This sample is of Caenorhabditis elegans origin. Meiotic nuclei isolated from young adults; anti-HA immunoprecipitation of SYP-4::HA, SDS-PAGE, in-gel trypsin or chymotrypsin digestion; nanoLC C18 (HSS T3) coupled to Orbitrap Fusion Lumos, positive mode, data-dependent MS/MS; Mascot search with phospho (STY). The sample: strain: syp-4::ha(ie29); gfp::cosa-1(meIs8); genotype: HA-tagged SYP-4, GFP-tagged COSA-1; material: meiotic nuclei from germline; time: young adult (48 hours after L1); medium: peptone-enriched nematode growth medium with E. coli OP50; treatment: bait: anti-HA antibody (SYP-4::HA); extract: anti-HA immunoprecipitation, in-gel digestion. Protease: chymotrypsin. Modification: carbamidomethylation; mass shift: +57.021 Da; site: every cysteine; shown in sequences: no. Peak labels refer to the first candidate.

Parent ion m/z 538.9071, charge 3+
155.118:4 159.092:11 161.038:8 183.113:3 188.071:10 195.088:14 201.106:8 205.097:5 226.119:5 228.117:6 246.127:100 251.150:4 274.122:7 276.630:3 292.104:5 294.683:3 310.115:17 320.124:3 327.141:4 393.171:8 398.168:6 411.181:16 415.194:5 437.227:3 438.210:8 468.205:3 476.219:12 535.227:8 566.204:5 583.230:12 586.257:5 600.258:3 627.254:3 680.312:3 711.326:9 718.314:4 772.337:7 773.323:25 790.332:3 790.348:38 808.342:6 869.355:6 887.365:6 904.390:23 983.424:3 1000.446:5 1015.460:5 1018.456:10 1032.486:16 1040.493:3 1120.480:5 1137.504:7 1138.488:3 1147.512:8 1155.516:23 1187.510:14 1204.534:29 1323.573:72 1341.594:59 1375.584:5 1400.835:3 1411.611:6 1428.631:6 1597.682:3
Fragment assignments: 159.092 imm W, 195.088 int HG, 205.097 y1, 246.127 a2, 251.150 int IH, 274.122 b2, 310.115 int HGD, 320.124 y2, 393.171 b3-H2O, 411.181 b3, 415.194 int GDKN, 438.210 int HGDK, 468.205 b4, 583.230 b5, 711.326 b6, 772.337 y6-H2O, 773.323 y6-NH3, 790.348 y6, 808.342 b7-NH3, 887.365 y7-NH3, 904.390 y7, 1015.460 y8-NH3, 1032.486 y8, 1147.512 y9, 1187.510 y10-NH3, 1204.534 y10, 1323.573 y11-H2O, 1341.594 y11
Proposed sequence: CIHGDKNQGERDW
Confidence in the match: 99%
Mods: only the fixed ones
Chemical formula: C66H99N23O23S
Calculated mass: 1613.7005 Da
Intensity explained: 73%
Cleavages seen: 8 of 12
Organism: Caenorhabditis elegans
Order not fixed by the main ion series: C1-I2, Q8-R11